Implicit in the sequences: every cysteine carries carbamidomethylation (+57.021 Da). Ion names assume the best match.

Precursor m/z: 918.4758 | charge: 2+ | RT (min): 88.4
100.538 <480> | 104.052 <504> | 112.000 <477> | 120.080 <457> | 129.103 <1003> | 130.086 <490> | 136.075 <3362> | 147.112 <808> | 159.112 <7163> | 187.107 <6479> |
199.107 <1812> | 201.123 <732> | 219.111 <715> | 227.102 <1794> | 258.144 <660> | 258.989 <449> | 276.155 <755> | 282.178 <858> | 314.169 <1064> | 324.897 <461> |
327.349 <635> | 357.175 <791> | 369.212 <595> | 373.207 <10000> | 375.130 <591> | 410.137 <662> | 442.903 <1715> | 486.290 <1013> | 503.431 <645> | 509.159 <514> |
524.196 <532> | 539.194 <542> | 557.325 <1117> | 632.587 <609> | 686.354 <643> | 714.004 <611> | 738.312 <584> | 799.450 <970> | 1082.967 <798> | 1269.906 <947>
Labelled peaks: y1 147.112 | y2 276.155 | y3 373.207 | y4 486.290 | y5 557.325 | y7 799.450 | b2 187.107 | y1-H2O 129.103 | y1-NH3 130.086 | y2-H2O 258.144 | b3-H2O 282.178 | b4-H2O 369.212 | a2 159.112 | PE-CO internal 199.107 | LS internal 201.123 | PE internal 227.102 | LEA internal 314.169 | DQL internal 357.175 | MDQ internal 375.130 | YMD internal 410.137 | Imm-M 104.052 | Imm-Y 136.075
Candidate: SVLSYMDQLLEALPEK - 0.90
PTMs: none
Formula: C82H134N18O27S
Source protein: Uncharacterized protein (HMPREF9195_01592, A0AA87TG80)
Protein positions: 711-726
Observed mass: 1834.937 Da

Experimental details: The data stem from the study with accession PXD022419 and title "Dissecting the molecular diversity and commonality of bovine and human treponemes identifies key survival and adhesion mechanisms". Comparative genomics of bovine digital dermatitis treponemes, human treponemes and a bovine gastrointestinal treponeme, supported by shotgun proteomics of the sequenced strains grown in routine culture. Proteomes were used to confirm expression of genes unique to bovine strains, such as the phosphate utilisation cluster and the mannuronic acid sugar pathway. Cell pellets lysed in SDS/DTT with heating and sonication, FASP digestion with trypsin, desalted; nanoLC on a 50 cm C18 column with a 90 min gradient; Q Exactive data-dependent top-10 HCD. Protease used: trypsin. These spectra were measured on Q Exactive.